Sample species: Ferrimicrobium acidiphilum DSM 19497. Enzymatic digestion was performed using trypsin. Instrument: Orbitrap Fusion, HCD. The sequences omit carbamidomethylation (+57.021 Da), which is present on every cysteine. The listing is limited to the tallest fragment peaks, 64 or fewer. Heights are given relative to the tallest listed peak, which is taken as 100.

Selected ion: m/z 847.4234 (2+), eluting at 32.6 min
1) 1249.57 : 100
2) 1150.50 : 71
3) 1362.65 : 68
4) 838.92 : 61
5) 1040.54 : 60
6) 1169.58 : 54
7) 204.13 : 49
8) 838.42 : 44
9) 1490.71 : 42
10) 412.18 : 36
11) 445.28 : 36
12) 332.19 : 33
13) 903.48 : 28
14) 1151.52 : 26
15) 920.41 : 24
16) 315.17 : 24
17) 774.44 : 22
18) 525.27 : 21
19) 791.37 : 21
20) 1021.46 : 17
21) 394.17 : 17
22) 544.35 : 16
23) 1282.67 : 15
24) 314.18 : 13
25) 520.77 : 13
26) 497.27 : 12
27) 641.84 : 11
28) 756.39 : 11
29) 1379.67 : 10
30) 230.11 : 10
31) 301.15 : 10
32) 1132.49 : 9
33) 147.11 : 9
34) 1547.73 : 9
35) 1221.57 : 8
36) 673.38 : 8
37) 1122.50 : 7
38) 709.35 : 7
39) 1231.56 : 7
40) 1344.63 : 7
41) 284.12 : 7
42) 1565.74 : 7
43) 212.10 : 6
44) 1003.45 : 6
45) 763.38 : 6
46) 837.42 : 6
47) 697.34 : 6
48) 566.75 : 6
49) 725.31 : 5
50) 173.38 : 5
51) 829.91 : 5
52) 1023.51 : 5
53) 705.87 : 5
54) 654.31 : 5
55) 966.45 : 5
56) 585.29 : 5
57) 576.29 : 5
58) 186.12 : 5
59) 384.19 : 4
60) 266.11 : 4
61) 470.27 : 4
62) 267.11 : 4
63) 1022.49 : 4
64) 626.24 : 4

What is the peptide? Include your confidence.
* (-17.03)-QATQIEHETEVLQGK, probability 0.99

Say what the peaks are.
m/z 1249.57: b11
m/z 1150.50: b10
m/z 1362.65: b12
m/z 838.92: prec-NH3^2
m/z 1040.54: y9
m/z 1169.58: y10
m/z 204.13: y2
m/z 838.42: prec-H2O^2
m/z 1490.71: b13
m/z 412.18: b4
m/z 445.28: y4
m/z 332.19: y3
m/z 903.48: y8
m/z 920.41: b8
m/z 315.17: y3-NH3
m/z 774.44: y7
m/z 525.27: b5
m/z 791.37: b7
m/z 1021.46: b9
m/z 394.17: b4-H2O
m/z 544.35: y5
m/z 1282.67: y11
m/z 314.18: y3-H2O
m/z 520.77: y9^2
m/z 497.27: a5
m/z 641.84: y11^2
m/z 756.39: y13^2
m/z 230.11: TQ internal
m/z 301.15: ATQ internal
m/z 1132.49: b10-H2O
m/z 147.11: y1
m/z 1547.73: b14
m/z 1221.57: a11
m/z 1122.50: a10
m/z 1231.56: b11-H2O
m/z 1344.63: b12-H2O
m/z 284.12: b3
m/z 212.10: TQ-H2O internal
m/z 1003.45: b9-H2O
m/z 763.38: a7
m/z 566.75: b10-H2O^2
m/z 1023.51: y9-NH3
m/z 705.87: y12^2
m/z 654.31: b6
m/z 585.29: y10^2
m/z 576.29: y10-H2O^2
m/z 186.12: y2-H2O
m/z 384.19: a4
m/z 266.11: b3-H2O
m/z 267.11: EH internal

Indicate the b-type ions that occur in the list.
b3, b4, b5, b6, b7, b8, b9, b10, b11, b12, b13 and b14.

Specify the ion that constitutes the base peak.
That's b11 at m/z 1249.57, in other words the first 11 residues (QATQIEHETEV), charge 1+.

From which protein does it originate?
Putative zinc ribbon domain protein (FEAC_15470, A0A0D8FU14), residues 86 to 100.

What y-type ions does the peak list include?
y1, y2, y3, y4, y5, y7, y8, y9, y10, y11, y12 and y13.